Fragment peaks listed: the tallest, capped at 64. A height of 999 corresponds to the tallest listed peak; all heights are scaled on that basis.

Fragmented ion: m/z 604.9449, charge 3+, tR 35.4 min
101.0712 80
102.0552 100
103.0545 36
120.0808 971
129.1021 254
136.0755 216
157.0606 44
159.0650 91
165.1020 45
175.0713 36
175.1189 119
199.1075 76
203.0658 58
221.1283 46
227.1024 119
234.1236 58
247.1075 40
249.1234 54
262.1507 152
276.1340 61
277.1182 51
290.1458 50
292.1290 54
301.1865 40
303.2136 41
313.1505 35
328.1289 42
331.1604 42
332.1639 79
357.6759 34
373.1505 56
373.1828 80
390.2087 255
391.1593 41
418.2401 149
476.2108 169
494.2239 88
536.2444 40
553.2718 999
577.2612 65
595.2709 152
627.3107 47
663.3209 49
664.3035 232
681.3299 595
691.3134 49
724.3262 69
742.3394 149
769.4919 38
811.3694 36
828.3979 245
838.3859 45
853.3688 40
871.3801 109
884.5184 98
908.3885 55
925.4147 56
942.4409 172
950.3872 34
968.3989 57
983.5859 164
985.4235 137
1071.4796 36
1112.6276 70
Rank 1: SDKYTFENFQYQSR (prob. 0.99)
Modifications: none; Chemical formula: C81H113N21O27; Bond coverage: 12 of 13; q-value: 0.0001; Protein match: Myozenin-2 (MYOZ2, Q9NPC6); Location: 65-78; Precursor neutral mass: 1811.813 Da; Residues the ladder does not order: S1-D2
Ion assignments: 175.1189 [y1 +R]; 262.1507 [y2 +S]; 390.2087 [y3 +Q]; 553.2718 [y4 +Y]; 681.3299 [y5 +Q]; 828.3979 [y6 +F]; 942.4409 [y7 +N]; 1071.4796 [y8 +E]; 536.2444 [y8^2]; 203.0658 [b2 +SD]; 331.1604 [b3 +K]; 494.2239 [b4 +Y]; 595.2709 [b5 +T]; 742.3394 [b6 +F]; 871.3801 [b7 +E]; 985.4235 [b8 +N]; 373.1828 [y3-17]; 663.3209 [y5-18]; 664.3035 [y5-17]; 332.1639 [y5-18^2]; 811.3694 [y6-17]; 925.4147 [y7-17]; 313.1505 [b3-18]; 476.2108 [b4-18]; 577.2612 [b5-18]; 724.3262 [b6-18]; 853.3688 [b7-18]; 968.3989 [b8-17]; 175.0713 [a2]; 221.1283 [internal-TF-28]; 249.1234 [internal-TF]; 276.1340 [internal-FQ]; 277.1182 [internal-FE]; 292.1290 [internal-QY]; 373.1505 [internal-FEN-18]; 391.1593 [internal-FEN]; 101.0712 [imm. Q]; 102.0552 [imm. E]; 120.0808 [imm. F]; 136.0755 [imm. Y]

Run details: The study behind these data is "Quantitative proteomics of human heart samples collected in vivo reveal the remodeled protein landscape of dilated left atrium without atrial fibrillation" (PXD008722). This one is from Homo sapiens. Deep label-free proteomics of cardiac biopsies taken during mitral valve surgery from patients with mitral valve regurgitation and dilated left atrium but no atrial fibrillation, comparing right atrium, left atrium and left ventricle. These runs cover only right atrial biopsies from three individuals, each pre-fractionated into 12 high-pH fractions. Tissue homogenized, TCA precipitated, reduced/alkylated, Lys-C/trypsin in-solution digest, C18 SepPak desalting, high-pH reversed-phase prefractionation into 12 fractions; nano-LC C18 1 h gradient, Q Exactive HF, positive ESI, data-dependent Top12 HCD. Conditions of this sample: material: right atrium biopsy; clinical group: mitral valve regurgitation; fraction: 2. The digestion used trypsin. The fragmentation method was HCD.